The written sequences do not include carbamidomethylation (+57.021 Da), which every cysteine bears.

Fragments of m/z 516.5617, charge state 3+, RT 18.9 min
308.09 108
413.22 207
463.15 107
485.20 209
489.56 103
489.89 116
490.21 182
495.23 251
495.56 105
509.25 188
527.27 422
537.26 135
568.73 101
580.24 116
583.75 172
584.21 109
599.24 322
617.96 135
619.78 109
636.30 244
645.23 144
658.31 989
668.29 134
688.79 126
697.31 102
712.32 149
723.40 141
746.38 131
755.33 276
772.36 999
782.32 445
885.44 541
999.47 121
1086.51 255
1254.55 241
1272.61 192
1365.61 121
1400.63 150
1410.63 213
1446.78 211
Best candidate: M[Oxidation]EANSNLNMNHTR
Confidence in the match: 99%
Other candidates: n/a
Modifications: oxidation on M1
Calculated mass: 1546.6617 Da
Share of listed intensity explained: 61%
Bonds covered: 9 of 12
Stretches of unproven order: A3-N4, H11-R13
Peaks accounted for: y3 at 413.22; y4 at 527.27; y5 at 658.31; y6 at 772.36; y7 at 885.44; y8 at 999.47; y9 at 1086.51; y11(2+) at 636.30; y12 at 1400.63; y6-17 at 755.33; y11-17 at 1254.55; b5-64 at 485.20; b6-64 at 599.24; b6-18 at 645.23; b7-64 at 712.32; precursor-64(3+) at 495.23

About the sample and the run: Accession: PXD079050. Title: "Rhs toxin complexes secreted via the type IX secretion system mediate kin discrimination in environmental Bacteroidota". The sample was sourced from Chryseobacterium nematophagum. Recorded for this sample: material: culture supernatant (secreted proteins); genotype: wild type; time: overnight culture; extract: TCA precipitation. The proteins had been digested by trypsin. MS instrument: timsTOF HT.